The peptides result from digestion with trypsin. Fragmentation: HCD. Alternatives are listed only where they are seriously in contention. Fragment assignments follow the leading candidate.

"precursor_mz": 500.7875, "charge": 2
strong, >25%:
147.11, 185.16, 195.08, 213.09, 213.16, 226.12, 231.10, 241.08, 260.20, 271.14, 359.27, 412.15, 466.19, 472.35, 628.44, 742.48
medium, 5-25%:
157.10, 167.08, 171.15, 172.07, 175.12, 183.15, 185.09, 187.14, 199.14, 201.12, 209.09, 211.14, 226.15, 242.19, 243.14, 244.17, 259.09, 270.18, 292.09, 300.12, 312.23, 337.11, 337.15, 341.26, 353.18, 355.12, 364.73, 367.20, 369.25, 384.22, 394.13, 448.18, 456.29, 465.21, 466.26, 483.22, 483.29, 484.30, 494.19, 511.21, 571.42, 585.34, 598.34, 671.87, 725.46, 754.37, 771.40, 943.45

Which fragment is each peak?
y(1) at 147.11; y(2) at 260.20; y(3) at 359.27; y(4) at 472.35; y(5) at 571.42; y(6) at 628.44; y(7) at 742.48; b(2) at 259.09; y(2)-H2O at 242.19; y(3)-H2O at 341.26; y(7)-NH3 at 725.46; b(2)-H2O at 241.08; b(3)-H2O at 355.12; b(4)-H2O at 412.15; b(5)-H2O at 511.21; a(2) at 231.10; internal GV at 157.10; internal NG at 172.07; internal VL-CO at 185.16; internal VL at 213.16; internal GVL at 270.18; internal NGV at 271.14; internal VLV at 312.23; internal GVLV at 369.25; internal NGVL at 384.22

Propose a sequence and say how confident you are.
#1 EENGVLVLK: very strong, 99%